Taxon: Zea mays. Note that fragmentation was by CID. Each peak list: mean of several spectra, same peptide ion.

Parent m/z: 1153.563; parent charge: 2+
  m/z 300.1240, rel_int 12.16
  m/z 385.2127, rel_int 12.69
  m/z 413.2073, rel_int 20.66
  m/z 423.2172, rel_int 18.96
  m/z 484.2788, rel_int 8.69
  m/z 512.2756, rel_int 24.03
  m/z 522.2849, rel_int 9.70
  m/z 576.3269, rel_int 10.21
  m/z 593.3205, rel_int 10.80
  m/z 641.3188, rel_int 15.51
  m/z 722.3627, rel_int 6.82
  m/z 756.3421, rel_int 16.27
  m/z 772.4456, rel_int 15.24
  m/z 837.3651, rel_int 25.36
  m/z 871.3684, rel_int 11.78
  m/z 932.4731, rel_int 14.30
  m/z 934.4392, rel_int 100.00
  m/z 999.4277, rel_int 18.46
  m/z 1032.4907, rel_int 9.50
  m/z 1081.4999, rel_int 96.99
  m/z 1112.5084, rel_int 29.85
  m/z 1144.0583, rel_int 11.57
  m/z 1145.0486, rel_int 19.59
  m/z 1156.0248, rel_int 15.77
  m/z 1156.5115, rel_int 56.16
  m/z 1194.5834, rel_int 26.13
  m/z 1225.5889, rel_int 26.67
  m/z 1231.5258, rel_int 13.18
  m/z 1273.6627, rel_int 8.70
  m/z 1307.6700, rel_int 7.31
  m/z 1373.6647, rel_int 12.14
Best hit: GQNIVEDDQIIFPDEAVFEK (prob. 99%)
Modifications: none
Formula: C103H156N24O36
Order taken from the database: G1-N3, P13-D14, F18-K20
Labelled peaks:
  m/z 300.1240, rel_int 12.16, ion b3
  m/z 385.2127, rel_int 12.69, ion a4
  m/z 413.2073, rel_int 20.66, ion b4
  m/z 423.2172, rel_int 18.96, ion y3
  m/z 484.2788, rel_int 8.69, ion a5
  m/z 512.2756, rel_int 24.03, ion b5
  m/z 522.2849, rel_int 9.70, ion y4
  m/z 576.3269, rel_int 10.21, ion ?
  m/z 593.3205, rel_int 10.80, ion y5
  m/z 641.3188, rel_int 15.51, ion b6
  m/z 722.3627, rel_int 6.82, ion y6
  m/z 756.3421, rel_int 16.27, ion b7
  m/z 772.4456, rel_int 15.24, ion ?
  m/z 837.3651, rel_int 25.36, ion ?
  m/z 871.3684, rel_int 11.78, ion b8
  m/z 932.4731, rel_int 14.30, ion ?
  m/z 934.4392, rel_int 100.00, ion y8
  m/z 999.4277, rel_int 18.46, ion b9
  m/z 1032.4907, rel_int 9.50, ion ?
  m/z 1081.4999, rel_int 96.99, ion y9
  m/z 1112.5084, rel_int 29.85, ion b10
  m/z 1144.0583, rel_int 11.57, ion ?
  m/z 1145.0486, rel_int 19.59, ion ?
  m/z 1156.0248, rel_int 15.77, ion ?
  m/z 1156.5115, rel_int 56.16, ion ?
  m/z 1194.5834, rel_int 26.13, ion y10
  m/z 1225.5889, rel_int 26.67, ion b11
  m/z 1231.5258, rel_int 13.18, ion ?
  m/z 1273.6627, rel_int 8.70, ion ?
  m/z 1307.6700, rel_int 7.31, ion y11
  m/z 1373.6647, rel_int 12.14, ion ?